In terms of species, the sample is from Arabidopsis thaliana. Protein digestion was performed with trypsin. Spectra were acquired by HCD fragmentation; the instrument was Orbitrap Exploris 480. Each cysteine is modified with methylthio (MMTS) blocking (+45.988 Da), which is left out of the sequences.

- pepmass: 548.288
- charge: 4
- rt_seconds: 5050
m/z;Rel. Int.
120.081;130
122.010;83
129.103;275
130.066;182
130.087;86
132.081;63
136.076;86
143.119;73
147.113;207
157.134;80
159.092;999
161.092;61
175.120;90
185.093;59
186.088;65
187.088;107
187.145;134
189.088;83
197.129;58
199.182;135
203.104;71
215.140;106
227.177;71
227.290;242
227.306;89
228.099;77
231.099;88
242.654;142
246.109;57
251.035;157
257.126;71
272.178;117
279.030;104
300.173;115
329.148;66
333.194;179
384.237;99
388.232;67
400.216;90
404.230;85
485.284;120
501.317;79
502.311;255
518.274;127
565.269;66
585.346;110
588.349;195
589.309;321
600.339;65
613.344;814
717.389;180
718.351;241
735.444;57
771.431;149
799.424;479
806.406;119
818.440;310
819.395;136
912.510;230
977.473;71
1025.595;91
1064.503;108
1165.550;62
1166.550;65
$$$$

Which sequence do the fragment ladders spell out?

Precursor m/z = 548.288, charge = 4+, neutral mass = 2189.123 Da.

y ions read from the C-terminal end; the starting point is water plus a proton (19.018):
y1 147.113: +128.095 = K
y2 333.194: +186.081 = W
y3 404.230: +71.036 = A
y4 518.274: +114.044 = N
y5 589.309: +71.035 = A
y6 718.351: +129.042 = E
y7 819.395: +101.044 = T
y9 977.473: +158.078 = a gap (could be A + S, or G + T, in either order)
y10 1064.503: +87.030 = S
y11 1165.550: +101.047 = T
Difference between MH+ and the last y ion: 1024.58 = unidentified residues

Stepping through the b ions from the N-terminus, beginning from a proton (1.007):
b ion 384.237: +383.230 = unidentified residues
b ion 485.284: +101.047 = T
b ion 613.344: +128.060 = Q
b ion 799.424: +186.080 = W
b ion 912.510: +113.086 = L/I
b ion 1025.595: +113.085 = L/I

That gives [383.230]TQWLLTS[158.078]TEANAWK; these steps do not settle the rest. I and L are not distinguished.

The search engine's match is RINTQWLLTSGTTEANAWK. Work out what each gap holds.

383.230: RIN, 383.228 by calculation
158.078: GT, 158.069 by calculation
Its calculated mass is 2189.123 Da, and the precursor gives 2189.123.

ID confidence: 99%
Matched peaks: y1-H2O = 129.103; y1-NH3 = 130.087; y1 = 147.113; imm W = 159.092; int TS-CO = 161.092; int TT-H2O = 185.093; int AN = 186.088; int LT-CO = 187.145; int TS = 189.088; int LT-H2O = 197.129; int LL-CO = 199.182; int TT = 203.104; int LT = 215.140; int LL = 227.177; int TSG-H2O = 228.099; int TE = 231.099; int TSG = 246.109; int ANA = 257.126; int WL-CO = 272.178; int WL = 300.173; y2 = 333.194; b3 = 384.237; b6++ = 400.216; y3 = 404.230; b4 = 485.284; y4 = 518.274; a5 = 585.346; y5 = 589.309; b5 = 613.344; y6 = 718.351; a6 = 771.431; b6 = 799.424; y7 = 819.395; b7 = 912.510; y9 = 977.473; b8 = 1025.595; y10 = 1064.503; y11 = 1165.550; y11 isotope = 1166.550